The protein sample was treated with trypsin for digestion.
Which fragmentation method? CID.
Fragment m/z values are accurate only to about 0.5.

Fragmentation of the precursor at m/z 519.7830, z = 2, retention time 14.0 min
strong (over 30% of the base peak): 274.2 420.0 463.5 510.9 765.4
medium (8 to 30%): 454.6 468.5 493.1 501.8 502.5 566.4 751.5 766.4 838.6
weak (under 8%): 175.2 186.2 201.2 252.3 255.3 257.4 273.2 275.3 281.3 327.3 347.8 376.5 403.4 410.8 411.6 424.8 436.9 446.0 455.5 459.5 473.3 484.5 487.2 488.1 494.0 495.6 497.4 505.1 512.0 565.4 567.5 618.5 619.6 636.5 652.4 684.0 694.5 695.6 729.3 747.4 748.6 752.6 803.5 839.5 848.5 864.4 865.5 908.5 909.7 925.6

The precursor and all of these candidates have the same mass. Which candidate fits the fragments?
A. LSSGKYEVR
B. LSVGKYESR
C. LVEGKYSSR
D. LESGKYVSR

Option A. Compare the matched b and y ions: 17 for A, 7 for B, 5 for C and 5 for D.

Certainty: very high
What each peak is: y1 (175.2), y2 (274.2), y6 2+ (376.5), y3 (403.4), y7 2+ (420.0), y8-H2O 2+ (454.6), y8 2+ (463.5), b5 (473.3), precursor-H2O 2+ (510.9), y4 (566.4), y4 13C (567.5), b6 (636.5), y5 (694.5), y5 13C (695.6), b7-H2O (747.4), b7-H2O 13C (748.6), y6 (751.5), y6 13C (752.6), b7 (765.4), b7 13C (766.4), y7 (838.6), y7 13C (839.5), y8-NH3 (908.5), y8-NH3 13C (909.7), y8 (925.6)